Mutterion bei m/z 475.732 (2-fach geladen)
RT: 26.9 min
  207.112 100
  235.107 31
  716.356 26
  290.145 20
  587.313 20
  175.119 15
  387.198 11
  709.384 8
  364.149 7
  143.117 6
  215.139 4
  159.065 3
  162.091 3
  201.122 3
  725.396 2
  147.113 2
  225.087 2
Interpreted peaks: 175.119 y1 +R, 290.145 y2 +N[Deamidated], 387.198 y3 +P, 587.313 y5 +IS, 716.356 y6 +E, 235.107 b2 +SF, 364.149 b3 +E, 207.112 a2, 201.122 int IS
Leading candidate: SFEISPN[Deamidated]R [0.99]
Molecular formula: C41H63N11O15
Theoretical neutral mass: 949.4505 Da
Share of listed intensity explained: 89%
Bond coverage: 5 of 7
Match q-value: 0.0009
Protein's organism: Homo sapiens
Precursor neutral mass: 949.449 Da
Order taken from the database: S1-F2, I4-S5

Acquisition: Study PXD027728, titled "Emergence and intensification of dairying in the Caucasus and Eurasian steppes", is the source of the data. Sample from Homo sapiens. Sample details: material: dental calculus. Cleavage enzyme: trypsin. The instrument used was Q Exactive.